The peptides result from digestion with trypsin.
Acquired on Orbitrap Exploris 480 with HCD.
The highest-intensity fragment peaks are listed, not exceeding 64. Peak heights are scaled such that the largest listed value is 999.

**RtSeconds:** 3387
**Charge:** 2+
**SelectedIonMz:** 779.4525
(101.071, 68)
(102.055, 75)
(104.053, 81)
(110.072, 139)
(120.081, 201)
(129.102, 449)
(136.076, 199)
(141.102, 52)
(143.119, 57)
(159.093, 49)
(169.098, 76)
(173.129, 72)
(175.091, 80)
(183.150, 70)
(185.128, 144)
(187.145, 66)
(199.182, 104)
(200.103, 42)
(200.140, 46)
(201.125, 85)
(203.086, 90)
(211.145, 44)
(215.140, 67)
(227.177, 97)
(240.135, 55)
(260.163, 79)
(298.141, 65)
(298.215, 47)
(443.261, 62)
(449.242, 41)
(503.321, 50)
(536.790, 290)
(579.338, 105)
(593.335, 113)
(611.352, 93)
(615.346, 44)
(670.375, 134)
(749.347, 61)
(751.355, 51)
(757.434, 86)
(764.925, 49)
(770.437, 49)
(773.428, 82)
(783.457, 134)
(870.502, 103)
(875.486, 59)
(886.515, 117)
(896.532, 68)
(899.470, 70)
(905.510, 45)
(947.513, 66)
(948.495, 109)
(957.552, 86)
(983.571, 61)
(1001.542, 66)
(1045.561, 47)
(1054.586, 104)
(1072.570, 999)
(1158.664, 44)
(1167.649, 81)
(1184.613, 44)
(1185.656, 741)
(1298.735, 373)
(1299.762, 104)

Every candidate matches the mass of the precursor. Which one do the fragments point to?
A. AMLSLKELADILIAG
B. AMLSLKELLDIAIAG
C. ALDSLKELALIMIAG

Option: A; peptide: AMLSLKELADILIAG. Matches (b and y ions) = 10 for A, 5 for B and 4 for C.

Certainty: 0.99
Labelled peaks: 260.16: y3; 203.09: b2; 773.43: b7; 886.52: b8; 957.55: b9; 1072.57: b10; 536.79: b10^2; 1185.66: b11; 593.34: b11^2; 1298.74: b12; 1054.59: b10-H2O; 1167.65: b11-H2O; 175.09: a2; 770.44: prec-H2O^2; 173.13: int. LS-CO; 185.13: int. LA; 199.18: int. IL-CO; 201.13: int. LS; 227.18: int. IL; 298.22: int. LIA; 102.06: imm(E); 104.05: imm(M)